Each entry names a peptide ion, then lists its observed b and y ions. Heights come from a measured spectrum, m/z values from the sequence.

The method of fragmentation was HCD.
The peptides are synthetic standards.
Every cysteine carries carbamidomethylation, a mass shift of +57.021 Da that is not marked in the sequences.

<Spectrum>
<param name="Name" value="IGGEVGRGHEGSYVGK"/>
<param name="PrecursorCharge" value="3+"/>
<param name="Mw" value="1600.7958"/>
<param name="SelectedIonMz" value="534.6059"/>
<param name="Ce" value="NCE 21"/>
<ms2>
<pt mass="147.113" height="2" ann="y1"/>
<pt mass="171.113" height="11" ann="b2"/>
<pt mass="204.134" height="2" ann="y2"/>
<pt mass="228.134" height="1" ann="b3"/>
<pt mass="357.177" height="6" ann="b4"/>
<pt mass="432.228" height="10" ann="b9++"/>
<pt mass="456.245" height="2" ann="b5"/>
<pt mass="496.749" height="8" ann="b10++"/>
<pt mass="525.260" height="1" ann="b11++"/>
<pt mass="573.786" height="16" ann="y11++"/>
<pt mass="610.320" height="7" ann="y6"/>
<pt mass="623.320" height="21" ann="y12++"/>
<pt mass="687.842" height="5" ann="y13++"/>
<pt mass="699.842" height="4" ann="b14++"/>
<pt mass="716.352" height="43" ann="y14++"/>
<pt mass="728.352" height="8" ann="b15++"/>
<pt mass="739.362" height="2" ann="y7"/>
<pt mass="744.863" height="100" ann="y15++"/>
</ms2>
</Spectrum>

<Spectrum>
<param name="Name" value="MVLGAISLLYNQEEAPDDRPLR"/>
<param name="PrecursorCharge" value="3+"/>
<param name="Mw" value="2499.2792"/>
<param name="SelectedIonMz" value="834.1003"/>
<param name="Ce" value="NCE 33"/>
<ms2>
<pt mass="175.119" height="66" ann="y1"/>
<pt mass="231.116" height="68" ann="b2"/>
<pt mass="271.182" height="19" ann="y4++"/>
<pt mass="288.203" height="18" ann="y2"/>
<pt mass="385.256" height="23" ann="y3"/>
<pt mass="541.357" height="39" ann="y4"/>
<pt mass="656.384" height="40" ann="y5"/>
<pt mass="858.421" height="40" ann="y14++"/>
<pt mass="914.963" height="22" ann="y15++"/>
<pt mass="958.479" height="100" ann="y16++"/>
<pt mass="1015.021" height="42" ann="y17++"/>
<pt mass="1068.543" height="25" ann="y9"/>
<pt mass="1079.050" height="74" ann="y19++"/>
<pt mass="1135.592" height="94" ann="y20++"/>
</ms2>
</Spectrum>

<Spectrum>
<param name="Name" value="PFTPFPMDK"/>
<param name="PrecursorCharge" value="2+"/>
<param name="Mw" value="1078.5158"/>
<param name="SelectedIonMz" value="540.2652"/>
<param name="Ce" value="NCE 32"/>
<ms2>
<pt mass="147.113" height="14" ann="y1"/>
<pt mass="245.128" height="65" ann="b2"/>
<pt mass="262.140" height="15" ann="y2"/>
<pt mass="346.176" height="29" ann="b3"/>
<pt mass="367.681" height="11" ann="y6++"/>
<pt mass="393.180" height="4" ann="y3"/>
<pt mass="418.205" height="1" ann="y7++"/>
<pt mass="490.233" height="100" ann="y4"/>
<pt mass="590.297" height="2" ann="b5"/>
<pt mass="637.301" height="22" ann="y5"/>
<pt mass="734.354" height="64" ann="y6"/>
<pt mass="818.391" height="1" ann="b7"/>
<pt mass="835.402" height="52" ann="y7"/>
<pt mass="982.470" height="20" ann="y8"/>
</ms2>
</Spectrum>

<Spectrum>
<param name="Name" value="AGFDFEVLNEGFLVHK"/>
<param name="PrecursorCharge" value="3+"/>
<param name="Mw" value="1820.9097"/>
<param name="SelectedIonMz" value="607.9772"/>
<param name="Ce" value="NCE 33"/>
<ms2>
<pt mass="129.066" height="25" ann="b2"/>
<pt mass="147.113" height="27" ann="y1"/>
<pt mass="276.134" height="14" ann="b3"/>
<pt mass="284.172" height="84" ann="y2"/>
<pt mass="350.711" height="5" ann="y6++"/>
<pt mass="383.240" height="30" ann="y3"/>
<pt mass="391.161" height="29" ann="b4"/>
<pt mass="472.253" height="9" ann="y8++"/>
<pt mass="496.324" height="26" ann="y4"/>
<pt mass="528.795" height="23" ann="y9++"/>
<pt mass="538.230" height="7" ann="b5"/>
<pt mass="578.330" height="21" ann="y10++"/>
<pt mass="642.851" height="22" ann="y11++"/>
<pt mass="667.272" height="16" ann="b6"/>
<pt mass="700.414" height="69" ann="y6"/>
<pt mass="716.385" height="33" ann="y12++"/>
<pt mass="766.341" height="14" ann="b7"/>
<pt mass="773.899" height="25" ann="y13++"/>
<pt mass="829.457" height="44" ann="y7"/>
<pt mass="875.944" height="7" ann="y15++"/>
<pt mass="943.500" height="100" ann="y8"/>
<pt mass="1056.584" height="73" ann="y9"/>
<pt mass="1155.652" height="30" ann="y10"/>
<pt mass="1284.695" height="10" ann="y11"/>
</ms2>
</Spectrum>

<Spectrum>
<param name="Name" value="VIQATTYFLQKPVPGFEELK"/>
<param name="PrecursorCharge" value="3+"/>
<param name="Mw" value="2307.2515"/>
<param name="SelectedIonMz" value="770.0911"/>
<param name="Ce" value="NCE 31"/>
<ms2>
<pt mass="147.113" height="13" ann="y1"/>
<pt mass="213.160" height="30" ann="b2"/>
<pt mass="260.197" height="14" ann="y2"/>
<pt mass="341.218" height="20" ann="b3"/>
<pt mass="410.216" height="6" ann="y7++"/>
<pt mass="412.255" height="4" ann="b4"/>
<pt mass="508.277" height="1" ann="y9++"/>
<pt mass="518.282" height="8" ann="y4"/>
<pt mass="572.324" height="7" ann="y10++"/>
<pt mass="665.350" height="3" ann="y5"/>
<pt mass="692.895" height="5" ann="y12++"/>
<pt mass="722.372" height="5" ann="y6"/>
<pt mass="766.430" height="14" ann="y13++"/>
<pt mass="819.425" height="100" ann="y7"/>
<pt mass="847.961" height="10" ann="y14++"/>
<pt mass="898.485" height="12" ann="y15++"/>
<pt mass="918.493" height="6" ann="y8"/>
<pt mass="924.483" height="1" ann="b8"/>
<pt mass="949.009" height="22" ann="y16++"/>
<pt mass="960.517" height="1" ann="b17++"/>
<pt mass="984.527" height="30" ann="y17++"/>
<pt mass="1015.546" height="89" ann="y9"/>
<pt mass="1048.557" height="22" ann="y18++"/>
<pt mass="1081.580" height="1" ann="b19++"/>
<pt mass="1143.641" height="23" ann="y10"/>
<pt mass="1271.699" height="7" ann="y11"/>
<pt mass="1384.783" height="11" ann="y12"/>
<pt mass="1531.852" height="7" ann="y13"/>
<pt mass="1694.915" height="3" ann="y14"/>
<pt mass="1897.011" height="1" ann="y16"/>
</ms2>
</Spectrum>

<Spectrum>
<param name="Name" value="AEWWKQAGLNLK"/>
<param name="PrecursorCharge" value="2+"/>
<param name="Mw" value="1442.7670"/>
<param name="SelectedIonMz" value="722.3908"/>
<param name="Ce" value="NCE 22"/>
<ms2>
<pt mass="147.113" height="12" ann="y1"/>
<pt mass="201.087" height="6" ann="b2"/>
<pt mass="260.197" height="9" ann="y2"/>
<pt mass="374.240" height="12" ann="y3"/>
<pt mass="387.166" height="30" ann="b3"/>
<pt mass="487.324" height="6" ann="y4"/>
<pt mass="529.311" height="13" ann="y9++"/>
<pt mass="544.345" height="15" ann="y5"/>
<pt mass="573.246" height="18" ann="b4"/>
<pt mass="592.796" height="9" ann="b10++"/>
<pt mass="615.382" height="17" ann="y6"/>
<pt mass="622.351" height="100" ann="y10++"/>
<pt mass="649.338" height="11" ann="b11++"/>
<pt mass="686.872" height="7" ann="y11++"/>
<pt mass="701.341" height="5" ann="b5"/>
<pt mass="743.441" height="49" ann="y7"/>
<pt mass="829.399" height="6" ann="b6"/>
<pt mass="871.536" height="31" ann="y8"/>
<pt mass="900.436" height="8" ann="b7"/>
<pt mass="957.458" height="5" ann="b8"/>
<pt mass="1057.615" height="24" ann="y9"/>
<pt mass="1070.542" height="8" ann="b9"/>
<pt mass="1184.585" height="8" ann="b10"/>
<pt mass="1243.695" height="6" ann="y10"/>
<pt mass="1297.669" height="12" ann="b11"/>
</ms2>
</Spectrum>

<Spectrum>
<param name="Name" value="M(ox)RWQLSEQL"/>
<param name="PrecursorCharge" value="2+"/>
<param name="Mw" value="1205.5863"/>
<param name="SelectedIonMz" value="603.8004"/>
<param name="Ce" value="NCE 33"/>
<ms2>
<pt mass="132.102" height="43" ann="y1"/>
<pt mass="260.160" height="24" ann="y2"/>
<pt mass="304.144" height="19" ann="b2"/>
<pt mass="309.644" height="18" ann="b4++"/>
<pt mass="409.703" height="23" ann="b6++"/>
<pt mass="618.282" height="96" ann="b4"/>
<pt mass="731.366" height="100" ann="b5"/>
<pt mass="818.398" height="67" ann="b6"/>
<pt mass="947.440" height="86" ann="b7"/>
<pt mass="1075.499" height="30" ann="b8"/>
</ms2>
</Spectrum>

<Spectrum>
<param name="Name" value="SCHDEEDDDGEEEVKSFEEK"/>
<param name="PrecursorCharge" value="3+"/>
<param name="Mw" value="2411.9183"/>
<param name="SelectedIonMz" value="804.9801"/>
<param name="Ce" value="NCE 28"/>
<ms2>
<pt mass="147.113" height="39" ann="y1"/>
<pt mass="248.070" height="25" ann="b2"/>
<pt mass="276.155" height="86" ann="y2"/>
<pt mass="384.200" height="8" ann="y6++"/>
<pt mass="385.129" height="43" ann="b3"/>
<pt mass="405.198" height="7" ann="y3"/>
<pt mass="433.735" height="28" ann="y7++"/>
<pt mass="498.256" height="20" ann="y8++"/>
<pt mass="500.156" height="43" ann="b4"/>
<pt mass="552.266" height="12" ann="y4"/>
<pt mass="562.777" height="51" ann="y9++"/>
<pt mass="627.298" height="7" ann="y10++"/>
<pt mass="629.198" height="25" ann="b5"/>
<pt mass="639.298" height="80" ann="y5"/>
<pt mass="645.197" height="25" ann="b11++"/>
<pt mass="655.809" height="85" ann="y11++"/>
<pt mass="709.718" height="24" ann="b12++"/>
<pt mass="713.323" height="51" ann="y12++"/>
<pt mass="758.241" height="32" ann="b6"/>
<pt mass="767.393" height="67" ann="y6"/>
<pt mass="770.836" height="31" ann="y13++"/>
<pt mass="774.239" height="25" ann="b13++"/>
<pt mass="828.350" height="27" ann="y14++"/>
<pt mass="866.462" height="48" ann="y7"/>
<pt mass="873.268" height="24" ann="b7"/>
<pt mass="892.871" height="28" ann="y15++"/>
<pt mass="931.337" height="15" ann="b16++"/>
<pt mass="957.392" height="46" ann="y16++"/>
<pt mass="988.295" height="21" ann="b8"/>
<pt mass="995.504" height="33" ann="y8"/>
<pt mass="1014.906" height="100" ann="y17++"/>
<pt mass="1069.392" height="47" ann="b18++"/>
<pt mass="1083.435" height="97" ann="y18++"/>
<pt mass="1103.322" height="47" ann="b9"/>
<pt mass="1124.547" height="33" ann="y9"/>
<pt mass="1133.914" height="18" ann="b19++"/>
<pt mass="1160.343" height="25" ann="b10"/>
<pt mass="1289.386" height="35" ann="b11"/>
<pt mass="1418.428" height="7" ann="b12"/>
<pt mass="1547.471" height="12" ann="b13"/>
<pt mass="1646.539" height="14" ann="b14"/>
</ms2>
</Spectrum>

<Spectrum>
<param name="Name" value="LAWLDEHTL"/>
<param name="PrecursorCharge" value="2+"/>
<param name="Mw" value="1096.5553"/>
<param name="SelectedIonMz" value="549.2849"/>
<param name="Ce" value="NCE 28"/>
<ms2>
<pt mass="132.102" height="4" ann="y1"/>
<pt mass="185.128" height="43" ann="b2"/>
<pt mass="233.150" height="5" ann="y2"/>
<pt mass="370.208" height="17" ann="y3"/>
<pt mass="371.208" height="27" ann="b3"/>
<pt mass="457.224" height="38" ann="y7++"/>
<pt mass="484.292" height="3" ann="b4"/>
<pt mass="492.743" height="4" ann="y8++"/>
<pt mass="499.251" height="15" ann="y4"/>
<pt mass="614.278" height="62" ann="y5"/>
<pt mass="727.362" height="76" ann="y6"/>
<pt mass="728.361" height="19" ann="b6"/>
<pt mass="913.441" height="100" ann="y7"/>
<pt mass="966.468" height="8" ann="b8"/>
<pt mass="984.479" height="40" ann="y8"/>
</ms2>
</Spectrum>

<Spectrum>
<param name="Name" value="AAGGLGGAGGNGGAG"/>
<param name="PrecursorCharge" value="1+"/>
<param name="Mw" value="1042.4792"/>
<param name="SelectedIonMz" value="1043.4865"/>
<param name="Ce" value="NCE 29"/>
<ms2>
<pt mass="257.124" height="13" ann="b4"/>
<pt mass="261.119" height="6" ann="y4"/>
<pt mass="370.208" height="18" ann="b5"/>
<pt mass="375.162" height="11" ann="y5"/>
<pt mass="427.230" height="12" ann="b6"/>
<pt mass="432.184" height="14" ann="y6"/>
<pt mass="484.251" height="32" ann="b7"/>
<pt mass="489.205" height="50" ann="y7"/>
<pt mass="555.289" height="53" ann="b8"/>
<pt mass="560.242" height="42" ann="y8"/>
<pt mass="612.310" height="20" ann="b9"/>
<pt mass="617.264" height="55" ann="y9"/>
<pt mass="669.331" height="26" ann="b10"/>
<pt mass="674.285" height="100" ann="y10"/>
<pt mass="783.374" height="38" ann="b11"/>
<pt mass="787.369" height="23" ann="y11"/>
<pt mass="840.396" height="27" ann="b12"/>
<pt mass="844.391" height="16" ann="y12"/>
<pt mass="897.417" height="17" ann="b13"/>
<pt mass="901.412" height="55" ann="y13"/>
<pt mass="968.454" height="32" ann="b14"/>
<pt mass="972.449" height="7" ann="y14"/>
</ms2>
</Spectrum>

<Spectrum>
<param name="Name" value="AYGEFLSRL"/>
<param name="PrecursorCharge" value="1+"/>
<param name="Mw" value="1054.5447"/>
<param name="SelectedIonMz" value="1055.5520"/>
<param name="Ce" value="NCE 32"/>
<ms2>
<pt mass="235.108" height="15" ann="b2"/>
<pt mass="288.203" height="17" ann="y2"/>
<pt mass="292.129" height="24" ann="b3"/>
<pt mass="375.235" height="14" ann="y3"/>
<pt mass="421.172" height="48" ann="b4"/>
<pt mass="488.319" height="17" ann="y4"/>
<pt mass="568.240" height="37" ann="b5"/>
<pt mass="635.388" height="100" ann="y5"/>
<pt mass="681.324" height="29" ann="b6"/>
<pt mass="821.452" height="19" ann="y7"/>
<pt mass="924.457" height="74" ann="b8"/>
</ms2>
</Spectrum>